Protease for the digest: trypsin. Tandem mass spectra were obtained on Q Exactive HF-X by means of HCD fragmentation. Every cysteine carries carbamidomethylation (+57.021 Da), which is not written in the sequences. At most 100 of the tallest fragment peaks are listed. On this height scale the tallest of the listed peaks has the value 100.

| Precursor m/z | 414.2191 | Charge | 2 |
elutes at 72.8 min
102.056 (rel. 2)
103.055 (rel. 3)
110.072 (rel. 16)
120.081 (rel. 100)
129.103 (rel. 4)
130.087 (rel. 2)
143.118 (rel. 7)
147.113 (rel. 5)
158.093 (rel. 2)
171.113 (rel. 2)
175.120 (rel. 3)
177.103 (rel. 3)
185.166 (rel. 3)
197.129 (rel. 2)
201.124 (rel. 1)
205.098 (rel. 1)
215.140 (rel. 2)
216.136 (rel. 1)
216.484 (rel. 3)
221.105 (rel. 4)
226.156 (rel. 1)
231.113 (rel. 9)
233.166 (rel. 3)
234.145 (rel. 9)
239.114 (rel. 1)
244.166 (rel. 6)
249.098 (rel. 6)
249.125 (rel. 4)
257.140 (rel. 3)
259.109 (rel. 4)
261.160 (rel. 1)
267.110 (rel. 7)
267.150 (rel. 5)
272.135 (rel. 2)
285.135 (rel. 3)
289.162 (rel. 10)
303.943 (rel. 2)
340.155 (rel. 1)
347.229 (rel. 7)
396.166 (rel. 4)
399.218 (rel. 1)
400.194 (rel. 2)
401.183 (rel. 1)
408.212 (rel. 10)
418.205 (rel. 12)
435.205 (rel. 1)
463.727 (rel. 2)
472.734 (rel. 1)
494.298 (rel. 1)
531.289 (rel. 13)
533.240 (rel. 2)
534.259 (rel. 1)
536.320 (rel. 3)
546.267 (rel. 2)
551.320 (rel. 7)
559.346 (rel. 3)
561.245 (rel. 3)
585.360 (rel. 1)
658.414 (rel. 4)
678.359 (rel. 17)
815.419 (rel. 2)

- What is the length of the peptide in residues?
  The peptide has 7 residues.

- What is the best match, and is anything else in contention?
  EFGFLSK
How sure: 99%

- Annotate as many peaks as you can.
  y1 147.113, y2 234.145, y3 347.229, y4 494.298, y5 551.320, y1-H2O 129.103, y1-NH3 130.087, y2-H2O 216.136, b2-H2O 259.109, a1 102.056, a2 249.125, int. FG-CO 177.103, int. LS 201.124, int. FG 205.098, int. FL-CO 233.166, int. FL 261.160, immonium F 120.081

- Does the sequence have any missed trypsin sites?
  There are none.

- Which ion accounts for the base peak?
  mz=120.081; ion=immonium F; description=the immonium ion of phenylalanine

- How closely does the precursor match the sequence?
  The deviation from the calculated m/z of 414.2185 is +1.4 ppm.